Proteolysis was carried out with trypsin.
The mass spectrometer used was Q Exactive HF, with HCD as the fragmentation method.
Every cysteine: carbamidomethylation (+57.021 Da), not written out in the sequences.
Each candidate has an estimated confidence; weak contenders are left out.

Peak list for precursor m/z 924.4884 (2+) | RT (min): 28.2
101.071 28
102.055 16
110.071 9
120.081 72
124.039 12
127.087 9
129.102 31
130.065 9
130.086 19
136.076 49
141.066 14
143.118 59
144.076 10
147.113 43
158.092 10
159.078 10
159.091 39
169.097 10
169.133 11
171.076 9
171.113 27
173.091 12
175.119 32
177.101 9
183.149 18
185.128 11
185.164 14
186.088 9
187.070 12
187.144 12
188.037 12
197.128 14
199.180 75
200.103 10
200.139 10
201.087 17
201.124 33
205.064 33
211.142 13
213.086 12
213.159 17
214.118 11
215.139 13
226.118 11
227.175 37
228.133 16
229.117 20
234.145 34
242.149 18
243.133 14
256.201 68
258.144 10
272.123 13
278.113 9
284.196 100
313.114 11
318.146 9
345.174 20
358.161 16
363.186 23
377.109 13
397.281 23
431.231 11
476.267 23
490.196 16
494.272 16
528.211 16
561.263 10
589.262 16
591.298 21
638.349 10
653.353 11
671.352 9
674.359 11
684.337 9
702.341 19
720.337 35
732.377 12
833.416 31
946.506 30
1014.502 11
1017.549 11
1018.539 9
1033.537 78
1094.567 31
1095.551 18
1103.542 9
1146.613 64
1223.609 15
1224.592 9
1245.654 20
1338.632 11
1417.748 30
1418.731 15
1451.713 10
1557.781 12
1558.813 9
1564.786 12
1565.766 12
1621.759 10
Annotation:
  102.06 imm E
  129.10 y1-H2O
  130.09 y1-NH3
  147.11 y1
  199.18 a2
  227.18 b2
  234.15 y2
  256.20 a3
  272.12 int GDV
  284.20 b3
  318.15 int LGM(+15.99)
  345.17 y3-H2O
  358.16 int IED
  363.19 y3
  377.11 int GM(+15.99)GD
  431.23 b4
  476.27 y4
  591.30 y5
  638.35 b7-CH4SO
  684.34 b7-H2O
  702.34 b7
  720.34 y6
  833.42 y7
  946.51 y8
  1033.54 y9
  1146.61 y10
  1417.75 y13
  1564.79 y14
Peptide call: ILGM(+15.99)GDVLSLIEDIESK (very strong)
Chemical formula: C80H138N18O29S
Precursor mass error: +1.3 ppm
Share of listed intensity explained: 43%
Observed mass: 1846.962 Da
Order taken from the database: G5-V7